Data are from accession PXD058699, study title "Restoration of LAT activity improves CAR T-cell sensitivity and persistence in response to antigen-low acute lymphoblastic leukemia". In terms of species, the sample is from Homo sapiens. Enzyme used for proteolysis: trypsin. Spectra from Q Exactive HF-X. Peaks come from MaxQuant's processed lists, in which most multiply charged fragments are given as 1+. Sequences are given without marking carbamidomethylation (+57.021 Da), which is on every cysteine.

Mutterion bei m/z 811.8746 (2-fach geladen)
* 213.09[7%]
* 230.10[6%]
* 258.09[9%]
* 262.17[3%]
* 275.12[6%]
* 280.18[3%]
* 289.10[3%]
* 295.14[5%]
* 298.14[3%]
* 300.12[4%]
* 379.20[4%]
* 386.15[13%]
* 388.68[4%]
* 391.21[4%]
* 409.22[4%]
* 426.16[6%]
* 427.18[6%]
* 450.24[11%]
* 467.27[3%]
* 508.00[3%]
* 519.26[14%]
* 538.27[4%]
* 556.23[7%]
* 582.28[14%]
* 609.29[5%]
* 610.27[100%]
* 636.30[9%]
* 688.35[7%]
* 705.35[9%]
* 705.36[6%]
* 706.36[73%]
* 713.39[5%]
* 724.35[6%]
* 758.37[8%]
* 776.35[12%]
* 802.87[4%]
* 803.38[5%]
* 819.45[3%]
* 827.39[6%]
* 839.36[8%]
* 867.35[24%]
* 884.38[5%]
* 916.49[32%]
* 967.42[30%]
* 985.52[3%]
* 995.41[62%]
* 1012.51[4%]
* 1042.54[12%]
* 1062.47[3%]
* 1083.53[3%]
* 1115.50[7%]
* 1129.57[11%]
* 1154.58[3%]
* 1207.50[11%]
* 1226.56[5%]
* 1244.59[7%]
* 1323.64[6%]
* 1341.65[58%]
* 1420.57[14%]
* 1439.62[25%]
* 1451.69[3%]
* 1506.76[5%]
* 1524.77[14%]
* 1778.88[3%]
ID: ELQAAGKS[Phospho]PEDLER 90%
Precursor mass error: -0.1 ppm
Intensity explained: 4%
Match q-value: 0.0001
Neutral mass: 1621.735 Da
Stretches of unproven order: E1-S8, P9-R14
Peak annotations: y6 = 758.37, y7-H3PO4 = 827.39, y9-H3PO4 = 1012.51, y10-H3PO4 = 1083.53, y11-H3PO4 = 1154.58, parent-H2O^2 = 802.87